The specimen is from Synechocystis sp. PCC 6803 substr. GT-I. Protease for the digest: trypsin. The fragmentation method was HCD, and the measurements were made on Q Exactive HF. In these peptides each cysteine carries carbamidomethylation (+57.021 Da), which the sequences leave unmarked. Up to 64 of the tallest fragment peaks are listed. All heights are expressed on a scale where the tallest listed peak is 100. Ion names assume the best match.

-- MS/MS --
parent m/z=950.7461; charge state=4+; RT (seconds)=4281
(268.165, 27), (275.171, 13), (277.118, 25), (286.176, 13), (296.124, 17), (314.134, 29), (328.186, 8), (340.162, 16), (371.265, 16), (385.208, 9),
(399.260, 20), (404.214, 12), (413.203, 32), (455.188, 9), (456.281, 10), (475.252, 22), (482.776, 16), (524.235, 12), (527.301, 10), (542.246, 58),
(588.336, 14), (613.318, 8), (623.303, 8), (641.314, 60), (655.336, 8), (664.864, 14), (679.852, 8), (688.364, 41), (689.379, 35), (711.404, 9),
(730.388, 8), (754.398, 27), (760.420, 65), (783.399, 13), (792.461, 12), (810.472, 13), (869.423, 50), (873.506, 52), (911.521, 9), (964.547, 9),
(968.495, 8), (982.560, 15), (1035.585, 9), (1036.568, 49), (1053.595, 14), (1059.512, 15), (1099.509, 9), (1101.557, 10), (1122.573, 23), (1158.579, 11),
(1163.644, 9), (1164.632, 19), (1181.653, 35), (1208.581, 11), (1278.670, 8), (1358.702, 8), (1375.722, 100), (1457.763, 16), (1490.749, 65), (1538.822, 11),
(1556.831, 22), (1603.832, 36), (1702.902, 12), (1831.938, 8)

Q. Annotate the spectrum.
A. b(3)-H2O = 268.17, y(3) = 275.17, int. FE = 277.12, b(3) = 286.18, int. PSE-H2O = 296.12, int. PSE = 314.13, int. VEV = 328.19, int. PNQ = 340.16, a(4) = 371.27, b(4) = 399.26, y(4) = 404.21, int. EVPS = 413.20, int. DPNQ = 455.19, b(5) = 456.28, y(5) = 475.25, int. PSEVE = 542.25, y(6) = 588.34, int. PSEVEV = 641.31, y(13)-NH3^2 = 679.85, y(13)^2 = 688.36, y(7) = 689.38, b(8) = 711.40, y(8) = 760.42, b(9)-H2O = 792.46, b(9) = 810.47, y(9) = 873.51, b(10) = 911.52, b(11)-H2O = 964.55, b(11) = 982.56, b(12)-H2O = 1035.59, y(10) = 1036.57, b(12) = 1053.60, y(21)^2 = 1122.57, b(13)-H2O = 1163.64, y(11) = 1164.63, b(13) = 1181.65, y(12) = 1278.67, y(13)-NH3 = 1358.70, y(13) = 1375.72, b(15) = 1457.76, y(14) = 1490.75, b(16)-H2O = 1538.82, b(16) = 1556.83, y(15) = 1603.83, y(16) = 1702.90, y(17) = 1831.94

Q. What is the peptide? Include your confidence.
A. LTAIGPGTVTAAQFEVPSEVEVIDPNQYIATLAEGAK (secure)

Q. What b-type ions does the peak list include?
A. b3, b4, b5, b8, b9, b10, b11, b12, b13, b15 and b16.

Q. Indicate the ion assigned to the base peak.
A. The peak at m/z 1375.722 is the ion y(13), which here means the last 13 residues (PNQYIATLAEGAK), charge 1+.